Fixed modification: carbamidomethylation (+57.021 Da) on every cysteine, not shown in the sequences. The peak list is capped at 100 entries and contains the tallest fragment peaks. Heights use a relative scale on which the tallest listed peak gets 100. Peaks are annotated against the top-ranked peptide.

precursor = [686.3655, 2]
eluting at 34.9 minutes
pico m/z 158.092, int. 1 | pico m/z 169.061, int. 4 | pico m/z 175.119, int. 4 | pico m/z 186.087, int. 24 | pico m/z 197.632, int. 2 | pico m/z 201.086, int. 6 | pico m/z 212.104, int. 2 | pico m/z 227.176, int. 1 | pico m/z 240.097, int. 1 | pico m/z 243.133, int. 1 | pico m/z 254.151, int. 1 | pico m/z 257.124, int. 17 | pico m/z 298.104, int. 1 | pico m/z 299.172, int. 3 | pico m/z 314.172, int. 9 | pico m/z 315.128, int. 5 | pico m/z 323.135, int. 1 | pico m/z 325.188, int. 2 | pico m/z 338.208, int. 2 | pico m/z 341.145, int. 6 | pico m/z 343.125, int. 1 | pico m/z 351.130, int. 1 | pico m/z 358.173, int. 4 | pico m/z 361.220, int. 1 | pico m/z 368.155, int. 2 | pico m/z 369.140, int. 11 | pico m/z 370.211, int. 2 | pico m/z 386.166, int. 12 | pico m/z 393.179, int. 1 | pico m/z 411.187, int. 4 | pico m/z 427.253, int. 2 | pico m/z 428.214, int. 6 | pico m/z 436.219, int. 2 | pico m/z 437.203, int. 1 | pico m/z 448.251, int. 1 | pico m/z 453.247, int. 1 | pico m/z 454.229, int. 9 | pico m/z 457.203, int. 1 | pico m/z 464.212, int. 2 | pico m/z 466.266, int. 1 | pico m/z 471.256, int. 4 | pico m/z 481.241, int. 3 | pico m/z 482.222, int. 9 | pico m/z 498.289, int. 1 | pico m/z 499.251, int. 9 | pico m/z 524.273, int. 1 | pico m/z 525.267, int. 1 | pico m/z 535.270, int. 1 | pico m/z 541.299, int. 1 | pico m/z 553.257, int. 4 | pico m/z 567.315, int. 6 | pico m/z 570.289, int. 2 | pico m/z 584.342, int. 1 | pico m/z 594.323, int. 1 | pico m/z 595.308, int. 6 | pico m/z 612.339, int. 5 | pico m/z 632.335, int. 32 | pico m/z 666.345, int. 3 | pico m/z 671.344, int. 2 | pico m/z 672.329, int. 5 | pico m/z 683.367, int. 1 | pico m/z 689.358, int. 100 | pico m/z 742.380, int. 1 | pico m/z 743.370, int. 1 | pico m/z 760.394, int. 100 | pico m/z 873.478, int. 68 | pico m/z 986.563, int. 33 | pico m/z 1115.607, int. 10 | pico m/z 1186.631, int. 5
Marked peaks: 689.358 is y7, 760.394 is y8, 873.478 is y9, 986.563 is y10, 632.335 is y6, 186.087 is b2, 257.124 is b3, 386.166 is b4, 369.140 is b4-NH3, 1115.607 is y11, 499.251 is b5, 314.172 is internal AEL, 482.222 is b5-NH3, 595.308 is b6-NH3, 428.214 is internal NAEL, 201.086 is internal AE, 315.128 is internal NAE, 672.329 is y7-NH3, 612.339 is b6, 1186.631 is y12, 175.119 is y1, 358.173 is a4, 169.061 is b2-NH3, 471.256 is a5, 666.345 is b7-NH3, 481.241 is b5-H2O, 368.155 is b4-H2O, 671.344 is y7-H2O, 427.253 is internal AELL, 584.342 is a6, 243.133 is internal EL, 158.092 is a2, 448.251 is y4, 743.370 is y8-NH3, 240.097 is b3-NH3, 361.220 is y3, 742.380 is y8-H2O, 683.367 is b7, 227.176 is internal LL, 594.323 is b6-H2O
Possible sequences:
- ANAELLAGPSSSVR (prob. 0.99)
Formula: C57H98N18O21
Theoretical neutral mass: 1370.7154 Da
Precursor mass error: +0.8 ppm
Matched intensity: 88%
Protein: Uncharacterized protein (SMACR_08187, A0A8S8ZLK3)
Location: 169-182
Protein's organism: Sordaria macrospora
Observed mass: 1370.716 Da
Order not shown by the fragments: A1-N2, P9-S10, S12-V13

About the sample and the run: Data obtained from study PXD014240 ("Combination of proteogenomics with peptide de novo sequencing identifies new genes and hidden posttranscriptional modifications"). Source species: Sordaria macrospora. The sample: strain: R19027 (wild type); genotype: wild type; genome: PRJNA391581; material: mycelium; time: 7 days; medium: BMM liquid medium; method: trypsin digestion, pH 8. Proteins were proteolysed with trypsin.